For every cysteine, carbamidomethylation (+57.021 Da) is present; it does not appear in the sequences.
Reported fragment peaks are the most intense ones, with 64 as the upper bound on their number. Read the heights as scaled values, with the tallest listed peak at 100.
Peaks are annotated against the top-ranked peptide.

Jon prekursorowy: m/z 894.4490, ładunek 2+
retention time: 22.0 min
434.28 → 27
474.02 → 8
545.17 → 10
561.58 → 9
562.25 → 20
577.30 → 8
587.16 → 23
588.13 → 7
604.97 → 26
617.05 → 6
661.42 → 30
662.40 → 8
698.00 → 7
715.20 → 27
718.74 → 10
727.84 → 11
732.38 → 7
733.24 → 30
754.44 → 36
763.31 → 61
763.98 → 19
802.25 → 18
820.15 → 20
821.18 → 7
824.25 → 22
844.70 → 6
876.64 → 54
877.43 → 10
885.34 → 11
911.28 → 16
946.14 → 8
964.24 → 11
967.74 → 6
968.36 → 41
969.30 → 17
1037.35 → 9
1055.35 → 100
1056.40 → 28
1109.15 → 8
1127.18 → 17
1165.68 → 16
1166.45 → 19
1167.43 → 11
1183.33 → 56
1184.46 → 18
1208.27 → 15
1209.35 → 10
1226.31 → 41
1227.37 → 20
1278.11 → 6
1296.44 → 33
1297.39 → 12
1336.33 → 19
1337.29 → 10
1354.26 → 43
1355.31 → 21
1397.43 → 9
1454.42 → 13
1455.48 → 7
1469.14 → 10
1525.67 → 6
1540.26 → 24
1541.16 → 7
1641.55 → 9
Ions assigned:
y(4) 434.28
y(5) 562.25
y(6) 661.42
y(7) 824.25
y(8) 911.28
y(9) 968.36
y(10) 1055.35
y(11) 1183.33
y(12) 1296.44
y(13) 1397.43
y(14) 1454.42
y(14)^2 727.84
y(15) 1525.67
y(15)^2 763.31
y(16)^2 844.70
b(6) 604.97
b(7) 733.24
b(8) 820.15
b(10) 964.24
b(11) 1127.18
b(12) 1226.31
b(13) 1354.26
b(16) 1641.55
y(5)-NH3 545.17
y(10)-H2O 1037.35
y(11)-NH3 1166.45
y(15)-H2O^2 754.44
b(5)-H2O 474.02
b(6)-H2O 587.16
b(7)-H2O 715.20
b(8)-H2O 802.25
b(10)-H2O 946.14
b(13)-H2O 1336.33
a(6) 577.30
prec-H2O^2 885.34
b(6)-H2O M+1 588.13
y(6) M+1 662.40
b(8) M+1 821.18
y(9) M+1 969.30
y(10) M+1 1056.40
y(11)-NH3 M+1 1167.43
y(11) M+1 1184.46
b(12) M+1 1227.37
y(12) M+1 1297.39
b(13)-H2O M+1 1337.29
b(13) M+1 1355.31
y(14) M+1 1455.48
Potential peptides:
* VYAGTLQSGSYVQN[+0.9840]ATK: 75%
* VYAGTLQSGSYVQ[+0.9840]NATK: 15%
Too few site-determining ions to place the modification firmly.
Protein: Elongation factor G (fusA, A0A2T5IP98)
Residues: 330-346
Species: Trichococcus patagoniensis
Precursor neutral mass: 1786.883 Da

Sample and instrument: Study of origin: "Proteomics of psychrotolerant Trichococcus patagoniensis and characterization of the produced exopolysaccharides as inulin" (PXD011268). Material from Trichococcus patagoniensis was analysed. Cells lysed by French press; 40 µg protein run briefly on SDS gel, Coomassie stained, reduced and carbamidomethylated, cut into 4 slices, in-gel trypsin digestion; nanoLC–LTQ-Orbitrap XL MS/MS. Experimental condition: strain: DSM 18806T; material: cells; treatment: growth at 30 °C; extract: French press lysate, in-gel tryptic digest; fraction: gel slice a. Proteins were subjected to digestion with trypsin. Fragmentation by CID. Expect fragment mass errors of up to 0.5 m/z.